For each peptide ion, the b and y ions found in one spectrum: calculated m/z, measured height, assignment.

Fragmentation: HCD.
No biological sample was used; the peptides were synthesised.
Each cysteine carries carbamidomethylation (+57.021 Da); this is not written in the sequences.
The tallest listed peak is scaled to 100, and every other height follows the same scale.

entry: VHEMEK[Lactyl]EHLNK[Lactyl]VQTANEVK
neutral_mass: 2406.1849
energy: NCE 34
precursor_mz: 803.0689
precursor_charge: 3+
m_z: [147.113, 237.135, 246.181, 366.177, 375.224, 489.267, 546.743, 560.304, 661.352, 760.364, 789.410, 791.415, 809.898, 826.376, 873.928, 888.479, 955.419, 955.995, 1021.515, 1086.036, 1088.595, 1202.638, 1315.722, 1319.605, 1452.781]
int: [30, 100, 22, 32, 5, 11, 5, 11, 11, 21, 13, 6, 9, 4, 7, 11, 14, 5, 5, 15, 7, 19, 8, 5, 5]
ann: ["y1", "b2", "y2", "b3", "y3", "y4", "b8^2", "y5", "y6", "b11^2", "y7", "y13^2", "b12^2", "b6", "b13^2", "y8", "b7", "y15^2", "y16^2", "y17^2", "y9", "y10", "y11", "b10", "y12"]

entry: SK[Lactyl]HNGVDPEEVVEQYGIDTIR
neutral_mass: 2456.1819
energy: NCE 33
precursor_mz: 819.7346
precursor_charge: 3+
m_z: [175.119, 288.203, 389.251, 425.214, 483.256, 504.278, 518.738, 539.257, 583.260, 596.279, 674.383, 695.347, 810.374, 837.446, 892.410, 907.427, 965.505, 1016.995, 1036.469, 1094.548, 1142.042, 1165.512, 1193.616, 1264.580]
int: [100, 20, 25, 7, 6, 20, 9, 9, 22, 6, 72, 23, 50, 39, 7, 12, 35, 18, 44, 41, 47, 11, 18, 10]
ann: ["y1", "y2", "y3", "b3", "y8^2", "y4", "b9^2", "b4", "b10^2", "b5", "y6", "b6", "b7", "y7", "b15^2", "b8", "y8", "y18^2", "b9", "y9", "b20^2", "b10", "y10", "b11"]

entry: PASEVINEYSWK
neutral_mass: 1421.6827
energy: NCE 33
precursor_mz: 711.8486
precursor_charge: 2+
m_z: [147.113, 169.097, 256.129, 333.192, 385.172, 420.224, 484.240, 583.287, 584.288, 597.324, 711.367, 712.330, 826.373, 840.410, 939.457, 1038.526, 1167.568, 1254.600, 1325.637]
int: [62, 100, 43, 32, 62, 51, 40, 48, 8, 7, 82, 36, 67, 9, 75, 52, 24, 98, 65]
ann: ["y1", "b2", "b3", "y2", "b4", "y3", "b5", "y4", "y9^2", "b6", "b7", "y5", "y6", "b8", "y7", "y8", "y9", "y10", "y11"]

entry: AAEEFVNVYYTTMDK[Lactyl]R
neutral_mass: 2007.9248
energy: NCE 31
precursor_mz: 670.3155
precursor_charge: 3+
m_z: [143.081, 175.119, 272.124, 361.679, 375.235, 412.203, 493.734, 548.235, 621.302, 647.304, 722.350, 761.346, 823.398, 860.415, 969.451, 986.461, 1023.478, 1149.525, 1186.542, 1362.636]
int: [77, 88, 20, 5, 100, 1, 2, 14, 64, 6, 93, 10, 93, 30, 4, 79, 7, 29, 2, 9]
ann: ["b2", "y1", "b3", "y5^2", "y2", "y6^2", "y7^2", "b5", "y4", "b6", "y5", "b7", "y6", "b8", "y15^2", "y7", "b9", "y8", "b10", "y10"]

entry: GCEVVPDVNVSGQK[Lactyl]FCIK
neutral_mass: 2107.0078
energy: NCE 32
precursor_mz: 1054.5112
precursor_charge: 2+
m_z: [147.113, 260.197, 347.102, 446.170, 545.239, 626.821, 733.869, 757.319, 844.901, 856.387, 952.492, 981.458, 1039.524, 1213.552, 1341.610, 1688.795]
int: [96, 40, 59, 31, 22, 49, 9, 3, 6, 14, 9, 100, 24, 8, 21, 18]
ann: ["y1", "y2", "b3", "b4", "b5", "y10^2", "y12^2", "b7", "b15^2", "b8", "y7", "b17^2", "y8", "b12", "b13", "b15"]

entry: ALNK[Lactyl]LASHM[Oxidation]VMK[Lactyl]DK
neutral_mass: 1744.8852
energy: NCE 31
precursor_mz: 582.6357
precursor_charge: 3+
m_z: [147.113, 185.128, 262.140, 299.171, 462.256, 488.733, 499.287, 532.249, 567.768, 593.296, 612.372, 624.310, 692.365, 724.368, 781.389, 837.931, 839.400, 907.500, 976.459, 1054.535, 1063.491, 1134.528, 1247.612]
int: [51, 100, 31, 19, 35, 29, 35, 20, 56, 28, 5, 49, 38, 41, 79, 4, 33, 2, 6, 1, 11, 30, 8]
ann: ["y1", "b2", "y2", "b3", "y3", "y7^2", "b4", "y8^2", "y9^2", "y4", "b5", "y10^2", "y5", "y11^2", "y12^2", "y13^2", "y6", "b8", "y7", "b9", "y8", "y9", "y10"]

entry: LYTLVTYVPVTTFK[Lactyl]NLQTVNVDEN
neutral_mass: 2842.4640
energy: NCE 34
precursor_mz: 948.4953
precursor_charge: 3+
m_z: [133.061, 262.103, 277.155, 377.130, 378.202, 476.199, 491.286, 590.242, 590.355, 689.310, 691.403, 790.358, 854.466, 918.416, 953.534, 1184.644, 1498.819]
int: [100, 19, 42, 32, 62, 8, 19, 11, 19, 2, 12, 2, 14, 3, 16, 19, 4]
ann: ["y1", "y2", "b2", "y3", "b3", "y4", "b4", "y5", "b5", "y6", "b6", "y7", "b7", "y8", "b8", "b20^2", "b13"]

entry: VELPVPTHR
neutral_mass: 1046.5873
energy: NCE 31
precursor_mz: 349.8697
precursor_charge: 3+
m_z: [156.593, 175.119, 207.116, 229.118, 255.643, 305.177, 312.178, 342.202, 353.703, 410.245, 413.226, 439.255, 474.767, 510.278, 538.324, 609.347, 706.399]
int: [1, 14, 1, 35, 25, 3, 6, 12, 19, 6, 9, 5, 1, 100, 1, 9, 13]
ann: ["y2^2", "y1", "y3^2", "b2", "y4^2", "y5^2", "y2", "b3", "y6^2", "y7^2", "y3", "b4", "y8^2", "y4", "b5", "y5", "y6"]

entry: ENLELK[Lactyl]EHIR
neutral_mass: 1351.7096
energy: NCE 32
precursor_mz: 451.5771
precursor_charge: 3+
m_z: [144.605, 175.119, 213.135, 244.093, 277.656, 288.203, 357.177, 377.714, 400.213, 425.262, 434.256, 498.777, 533.264, 554.305, 555.319, 599.304, 754.421, 799.420, 867.505, 996.547]
int: [2, 81, 6, 19, 1, 24, 8, 39, 5, 60, 100, 19, 2, 64, 45, 2, 34, 1, 19, 3]
ann: ["y2^2", "y1", "y3^2", "b2", "y4^2", "y2", "b3", "y5^2", "b6^2", "y3", "y6^2", "y7^2", "b8^2", "y4", "y8^2", "b5", "y5", "b6", "y6", "y7"]